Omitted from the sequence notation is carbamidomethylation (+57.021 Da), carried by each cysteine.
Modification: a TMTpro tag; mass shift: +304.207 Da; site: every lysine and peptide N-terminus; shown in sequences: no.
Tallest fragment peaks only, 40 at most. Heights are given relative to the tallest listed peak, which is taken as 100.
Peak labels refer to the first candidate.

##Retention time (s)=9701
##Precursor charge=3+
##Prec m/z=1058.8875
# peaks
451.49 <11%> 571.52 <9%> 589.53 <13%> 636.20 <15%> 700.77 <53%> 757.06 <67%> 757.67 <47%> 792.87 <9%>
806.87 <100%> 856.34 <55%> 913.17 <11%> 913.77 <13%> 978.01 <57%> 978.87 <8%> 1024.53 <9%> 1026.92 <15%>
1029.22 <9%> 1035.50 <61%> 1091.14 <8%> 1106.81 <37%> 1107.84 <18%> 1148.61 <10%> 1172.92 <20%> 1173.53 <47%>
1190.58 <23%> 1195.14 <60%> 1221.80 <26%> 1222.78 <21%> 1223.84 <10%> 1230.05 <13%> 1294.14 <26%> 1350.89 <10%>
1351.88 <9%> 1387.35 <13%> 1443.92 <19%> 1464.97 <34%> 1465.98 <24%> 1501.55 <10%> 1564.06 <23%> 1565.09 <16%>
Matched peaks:
y4+ 589.53
y8+ 1106.81
y9+ 1221.80
y10+ 1350.89
y11+ 1464.97
y12+ 1564.06
b9++ 636.20
b10++ 700.77
b11++ 757.06
b12++ 806.87
b13++ 856.34
b14++ 913.17
b15++ 978.01
b16++ 1035.50
b18++ 1148.61
b19++ 1230.05
b20++ 1294.14
y4-H2O+ or b8++ 571.52
y8+ isotope 1107.84
y9+ isotope 1222.78
y10+ isotope 1351.88
y11+ isotope 1465.98
y12+ isotope 1565.09
Top hit: AVIIHGFVEELVVNEDPEYQWIDR
Match confidence: 99%
Also possible: none
Modifications: only the fixed ones
Matched intensity: 68%
Bond coverage: 11 of 23
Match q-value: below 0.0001
Protein match: C2 domain-containing protein 5 (C2CD5, Q86YS7)
Taxon: Homo sapiens
Measured neutral mass: 3173.641 Da

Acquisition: Biological source: Homo sapiens. Conditions of this sample: strain: Ramos; material: cells. Digestion of the proteins employed trypsin. MS/MS fragmentation: CID. Low-resolution MS/MS; allow 0.5 m/z on fragment masses.